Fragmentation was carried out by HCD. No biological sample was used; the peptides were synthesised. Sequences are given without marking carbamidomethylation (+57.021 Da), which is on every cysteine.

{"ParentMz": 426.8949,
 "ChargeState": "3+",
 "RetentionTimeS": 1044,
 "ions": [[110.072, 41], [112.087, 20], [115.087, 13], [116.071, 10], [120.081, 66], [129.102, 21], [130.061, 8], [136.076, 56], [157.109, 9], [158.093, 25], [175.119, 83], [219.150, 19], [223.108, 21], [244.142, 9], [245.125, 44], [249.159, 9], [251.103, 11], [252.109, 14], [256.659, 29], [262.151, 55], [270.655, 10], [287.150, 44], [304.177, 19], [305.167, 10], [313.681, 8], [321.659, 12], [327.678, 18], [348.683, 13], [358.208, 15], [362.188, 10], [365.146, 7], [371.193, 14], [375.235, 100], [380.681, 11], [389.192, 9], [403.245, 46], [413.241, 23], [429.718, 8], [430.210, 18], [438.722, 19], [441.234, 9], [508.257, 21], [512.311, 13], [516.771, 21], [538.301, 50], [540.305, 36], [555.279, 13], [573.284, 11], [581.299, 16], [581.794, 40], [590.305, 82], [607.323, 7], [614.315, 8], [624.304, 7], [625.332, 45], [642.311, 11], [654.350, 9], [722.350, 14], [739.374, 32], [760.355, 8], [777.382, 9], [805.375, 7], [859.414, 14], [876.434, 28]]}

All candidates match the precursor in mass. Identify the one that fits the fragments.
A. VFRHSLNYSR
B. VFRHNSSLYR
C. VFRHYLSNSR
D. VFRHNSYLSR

D.

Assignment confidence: firm
Assignments:
| m/z | ion |
|---|---|
| 175.119 | y1 |
| 262.151 | y2 |
| 375.235 | y3 |
| 538.301 | y4 |
| 625.332 | y5 |
| 739.374 | y6 |
| 876.434 | y7 |
| 438.722 | y7^2+ |
| 516.771 | y8^2+ |
| 590.305 | y9^2+ |
| 403.245 | b3 |
| 540.305 | b4 |
| 270.655 | b4^2+ |
| 654.350 | b5 |
| 327.678 | b5^2+ |
| 371.193 | b6^2+ |
| 157.109 | y1-18 |
| 158.093 | y1-17 |
| 244.142 | y2-18 |
| 245.125 | y2-17 |
| 358.208 | y3-17 |
| 607.323 | y5-18 |
| 722.350 | y6-17 |
| 859.414 | y7-17 |
| 429.718 | y7-18^2+ |
| 430.210 | y7-17^2+ |
| 508.257 | y8-17^2+ |
| 581.299 | y9-18^2+ |
| 581.794 | y9-17^2+ |
| 362.188 | b6-18^2+ |
| 219.150 | a2 |
| 512.311 | a4 |
| 223.108 | int SY-28 |
| 251.103 | int SY |
| 252.109 | int HN |
| 304.177 | int FR |
| 365.146 | int NSY |
| 441.234 | int FRH |
| 555.279 | int FRHN |
| 110.072 | Imm-H |
| 112.087 | Imm-R-17 |
| 120.081 | Imm-F |
| 136.076 | Imm-Y |